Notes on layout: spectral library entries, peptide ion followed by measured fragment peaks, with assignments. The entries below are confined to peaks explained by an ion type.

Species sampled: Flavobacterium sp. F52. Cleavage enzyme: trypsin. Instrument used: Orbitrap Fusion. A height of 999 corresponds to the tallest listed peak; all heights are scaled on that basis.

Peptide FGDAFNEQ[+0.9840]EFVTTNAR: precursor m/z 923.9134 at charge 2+
320.124 349 [b3]; 391.165 539 [b4]; 461.242 682 [y4];
538.225 325 [b5]; 562.293 975 [y5]; 635.242 365 [b6-NH3];
661.357 999 [y6]; 728.829 214 [y12++]; 755.855 222 [y13-NH3++];
808.424 745 [y7]; 910.365 246 [b8]; 1066.516 476 [y9];
1309.618 293 [y11]
ID confidence: 98%

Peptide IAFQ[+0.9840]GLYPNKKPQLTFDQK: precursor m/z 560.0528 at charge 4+
258.144 229 [y2-NH3]; 275.173 155 [y2]; 300.155 137 [internal-Q[+0.9840]GL];
334.139 400 [internal-FQ[+0.9840]G]; 340.199 253 [internal-PNK]; 390.197 95 [y3];
468.292 250 [internal-PNKK]; 481.932 159 [y12+++]; 490.262 273 [a5];
503.261 164 [internal-YPNK]; 518.258 241 [b5]; 552.801 167 [y9++];
631.345 128 [b6]; 638.312 323 [y5]; 673.874 151 [y11++];
685.034 179 [y17+++]; 693.405 94 [internal-PNKKPQ]; 713.398 98 [y12-H2O++];
713.889 246 [y12-NH3++]; 722.400 898 [y12++]; 722.898 999 [y12++ isotope];
751.398 115 [y6]; 795.425 128 [y13-NH3++]; 803.931 445 [y13++];
804.427 606 [y13++ isotope]; 860.471 135 [y14++]; 888.983 409 [y15++];
953.506 312 [y16++]; 976.507 607 [y8]
ID confidence: 95%

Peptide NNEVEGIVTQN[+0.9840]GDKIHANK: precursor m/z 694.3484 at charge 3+
229.095 61 [b2]; 341.108 137 [b3-NH3]; 358.137 394 [b3];
440.174 70 [b4-NH3]; 457.199 91 [b4]; 469.251 106 [y4];
499.255 105 [y9++]; 554.773 153 [y10-NH3++]; 613.805 230 [y11++];
614.307 254 [y11++ isotope]; 663.341 272 [y12++]; 663.844 350 [y12++ isotope];
688.333 66 [precursor-H2O+++]; 688.670 265 [precursor-NH3+++]; 719.889 49 [y13++];
739.873 54 [y14-NH3++]; 748.394 558 [y14++]; 756.355 59 [b7];
803.912 82 [y15-H2O++]; 804.413 155 [y15-NH3++]; 812.916 999 [y15++];
853.941 53 [y16-NH3++]; 862.448 639 [y16++]; 882.471 50 [y8];
918.469 99 [y17-NH3++]; 926.971 312 [y17++]; 983.994 76 [y18++];
997.506 111 [y9]
ID confidence: 90%

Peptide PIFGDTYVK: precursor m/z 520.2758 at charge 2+
246.182 43 [y2]; 409.241 43 [y3]; 510.292 91 [y4];
530.258 37 [b5]; 613.290 41 [b6-H2O]; 625.314 33 [y5];
631.301 53 [b6]; 682.339 282 [y6]; 794.371 31 [b7];
829.405 999 [y7]; 942.493 193 [y8]
ID confidence: 99%